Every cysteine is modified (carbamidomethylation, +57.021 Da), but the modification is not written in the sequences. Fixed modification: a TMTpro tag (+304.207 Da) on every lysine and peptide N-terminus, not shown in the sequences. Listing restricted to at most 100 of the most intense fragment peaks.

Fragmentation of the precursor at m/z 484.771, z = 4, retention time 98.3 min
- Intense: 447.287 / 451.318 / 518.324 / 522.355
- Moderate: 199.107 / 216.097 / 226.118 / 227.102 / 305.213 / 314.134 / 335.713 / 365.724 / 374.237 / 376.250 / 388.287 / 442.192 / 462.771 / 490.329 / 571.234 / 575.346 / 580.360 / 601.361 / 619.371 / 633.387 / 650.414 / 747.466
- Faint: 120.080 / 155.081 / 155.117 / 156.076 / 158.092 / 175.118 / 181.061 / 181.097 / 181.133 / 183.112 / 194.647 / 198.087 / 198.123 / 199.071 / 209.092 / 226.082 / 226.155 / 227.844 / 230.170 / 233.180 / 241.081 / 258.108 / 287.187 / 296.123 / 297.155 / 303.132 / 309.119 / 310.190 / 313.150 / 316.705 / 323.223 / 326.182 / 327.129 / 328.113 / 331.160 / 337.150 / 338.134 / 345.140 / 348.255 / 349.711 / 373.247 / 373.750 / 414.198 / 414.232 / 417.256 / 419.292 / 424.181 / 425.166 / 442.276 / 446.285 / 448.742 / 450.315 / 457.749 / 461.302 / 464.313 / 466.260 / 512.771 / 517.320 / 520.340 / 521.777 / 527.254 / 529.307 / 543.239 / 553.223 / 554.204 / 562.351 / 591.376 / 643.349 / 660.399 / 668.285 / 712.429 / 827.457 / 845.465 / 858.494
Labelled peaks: int TP-H2O = 181.097, int SQ-H2O = 198.087, int PQ-CO = 198.123, int TP = 199.107, int PE-H2O = 209.092, int SQ = 216.097, int PQ = 226.118, int PE = 227.102, int QE = 258.108, int PES-H2O = 296.123, int PQA = 297.155, tag ion = 305.213, int PES = 314.134, int ESQ-H2O = 327.129, int ESQ = 345.140, a1 = 348.255, y4-NH3²⁺ = 365.724, y4²⁺ = 374.237, b1 = 376.250, a2 = 419.292, int PESQ = 442.192, b2 = 447.287, y1 = 451.318, a3 = 490.329, b3 = 518.324, y2 = 522.355, int PESQE = 571.234, a4 = 591.376, b4-H2O = 601.361, b4 = 619.371, y3-NH3 = 633.387, y3 = 650.414, int PESQEP = 668.285, y4 = 747.466, b6-H2O = 827.457, b6 = 845.465, y5-H2O = 858.494
Top candidate: AAATPESQEPQAK, near certain, 99%
Modifications: only the fixed ones
Formula: C71[13C]14H140N18[15N]4O28
Bond coverage: 9 of 12
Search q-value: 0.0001
From protein: MARCKS-related protein (MARCKSL1, P49006)
Residues: 145-157
Protein's organism: Homo sapiens
Neutral mass: 1935.055 Da
Order not fixed by the main ion series: P5-E6, S7-E9

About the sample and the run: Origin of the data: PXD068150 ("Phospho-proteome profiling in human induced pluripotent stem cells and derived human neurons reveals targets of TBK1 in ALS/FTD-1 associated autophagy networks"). The sample material stems from Homo sapiens. Sample conditions: method: TMTpro 18-plex, Orbitrap HCD MS2. Digest: trypsin. Spectra were acquired by HCD fragmentation.